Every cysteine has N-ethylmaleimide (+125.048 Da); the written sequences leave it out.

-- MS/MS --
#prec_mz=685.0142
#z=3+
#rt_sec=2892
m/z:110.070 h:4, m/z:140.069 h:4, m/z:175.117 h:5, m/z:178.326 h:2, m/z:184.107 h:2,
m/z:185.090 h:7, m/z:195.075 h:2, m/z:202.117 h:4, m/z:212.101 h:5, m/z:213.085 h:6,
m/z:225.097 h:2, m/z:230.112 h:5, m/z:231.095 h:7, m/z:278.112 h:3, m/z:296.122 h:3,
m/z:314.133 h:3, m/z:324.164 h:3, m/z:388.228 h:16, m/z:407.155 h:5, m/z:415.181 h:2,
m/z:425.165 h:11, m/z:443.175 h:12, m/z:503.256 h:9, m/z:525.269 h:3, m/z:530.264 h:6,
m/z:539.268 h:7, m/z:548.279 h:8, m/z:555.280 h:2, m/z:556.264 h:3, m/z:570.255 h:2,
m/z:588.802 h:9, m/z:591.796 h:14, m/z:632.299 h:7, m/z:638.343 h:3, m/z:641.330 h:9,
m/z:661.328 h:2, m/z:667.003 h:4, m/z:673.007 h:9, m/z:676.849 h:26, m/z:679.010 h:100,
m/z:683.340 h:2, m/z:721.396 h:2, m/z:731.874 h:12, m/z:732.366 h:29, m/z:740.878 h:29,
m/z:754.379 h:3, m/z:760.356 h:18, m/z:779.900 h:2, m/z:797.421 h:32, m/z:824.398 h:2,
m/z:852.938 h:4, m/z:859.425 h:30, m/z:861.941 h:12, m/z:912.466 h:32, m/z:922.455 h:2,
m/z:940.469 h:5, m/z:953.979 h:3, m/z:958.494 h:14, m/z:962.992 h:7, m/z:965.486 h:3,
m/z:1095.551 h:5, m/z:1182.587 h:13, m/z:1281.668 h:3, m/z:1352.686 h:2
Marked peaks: 679.010: prec-H2O+++, 912.466: y16++, 797.421: y14++, 859.425: y7, 732.366: y13-NH3++, 740.878: y13++, 676.849: y12++, 760.356: y6, 388.228: y3, 591.796: y10++, 958.494: b9, 1182.587: y10, 443.175: b4-NH3, 861.941: y15++, 731.874: y13-H2O++, 503.256: y4, 641.330: y11++, 588.802: b11-H2O++, 548.279: b10++, 231.095: internal-TE, 962.992: y17++, 632.299: y5, 539.268: b10-H2O++, 213.085: b2-NH3, 230.112: b2, 212.101: b2-H2O, 940.469: b9-H2O, 1095.551: b10, 175.117: y1, 202.117: a2, 110.070: immonium H, 852.938: y15-H2O++, 314.133: b3-NH3, 638.343: b12-H2O++, 953.979: y17-H2O++, 324.164: internal-VSH, 556.264: b5-NH3, 754.379: b7-H2O, 1281.668: y11, 225.097: internal-SH, 683.340: b6-H2O, 555.280: b5-H2O, 1352.686: y12, 824.398: b15-H2O++
Best match: QTTEIQAVSHVVQEN(+0.98)NVR
Est. probability: 95%
Calculated monoisotopic mass: 2052.0236 Da; Mass error: -1.4 ppm; Bond coverage: 16 of 17; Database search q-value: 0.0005; Precursor neutral mass: 2052.021 Da

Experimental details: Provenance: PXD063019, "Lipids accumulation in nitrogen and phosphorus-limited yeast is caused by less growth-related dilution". Species in the dataset: Yarrowia lipolytica and Rhodotorula toruloides. The sample: strain: IFO0880; material: cells; method: label-free data-dependent acquisition, Orbitrap Fusion Lumos. Protein digestion was performed with trypsin. Fragmentation was done with HCD.